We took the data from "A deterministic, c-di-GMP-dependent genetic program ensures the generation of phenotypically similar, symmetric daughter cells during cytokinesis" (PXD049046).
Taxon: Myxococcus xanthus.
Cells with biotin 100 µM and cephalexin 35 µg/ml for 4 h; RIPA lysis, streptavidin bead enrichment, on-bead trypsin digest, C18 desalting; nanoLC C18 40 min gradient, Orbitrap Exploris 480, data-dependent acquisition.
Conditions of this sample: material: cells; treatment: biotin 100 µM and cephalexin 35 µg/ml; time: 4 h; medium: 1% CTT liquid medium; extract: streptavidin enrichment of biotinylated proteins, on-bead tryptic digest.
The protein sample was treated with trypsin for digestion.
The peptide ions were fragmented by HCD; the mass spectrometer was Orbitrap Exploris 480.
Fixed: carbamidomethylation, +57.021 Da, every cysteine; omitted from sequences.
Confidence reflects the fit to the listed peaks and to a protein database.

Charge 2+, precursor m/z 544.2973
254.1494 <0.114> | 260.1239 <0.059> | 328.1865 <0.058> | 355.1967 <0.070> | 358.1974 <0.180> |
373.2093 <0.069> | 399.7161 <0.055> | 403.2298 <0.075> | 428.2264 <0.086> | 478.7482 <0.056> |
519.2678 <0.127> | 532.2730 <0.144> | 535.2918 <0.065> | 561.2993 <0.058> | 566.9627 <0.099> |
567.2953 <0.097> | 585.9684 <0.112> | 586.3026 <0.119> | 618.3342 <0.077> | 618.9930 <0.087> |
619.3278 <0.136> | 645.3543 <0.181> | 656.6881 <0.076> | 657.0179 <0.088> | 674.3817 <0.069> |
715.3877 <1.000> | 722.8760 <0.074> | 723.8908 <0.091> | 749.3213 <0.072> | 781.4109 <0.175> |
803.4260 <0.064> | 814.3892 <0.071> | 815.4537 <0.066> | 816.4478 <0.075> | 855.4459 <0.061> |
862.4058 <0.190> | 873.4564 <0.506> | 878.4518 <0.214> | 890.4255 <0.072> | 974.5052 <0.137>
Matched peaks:
mz,ion
715.39,y6
873.46,y8
358.20,y6(2+)
974.51,y9
519.27,y4
254.15,b3-H2O
428.23,y8-H2O(2+)
618.33,y5
355.20,b4-H2O
373.21,b4
535.29,precursor-H2O(2+)
855.45,y8-H2O
260.12,TGT internal
478.75,y9-H2O(2+)
399.72,y7-H2O(2+)
Rank 1: LTGTPVSAWR [0.99]
Elemental formula: C49H78N14O14 | Monoisotopic mass: 1086.5822 Da | Bond coverage: 5 of 9 | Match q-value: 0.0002
Looks chimeric with: LKDEEAQVALEVER/3 at m/z 543.62, with y3 403.23, y4 532.27, y5 645.35, b7 814.39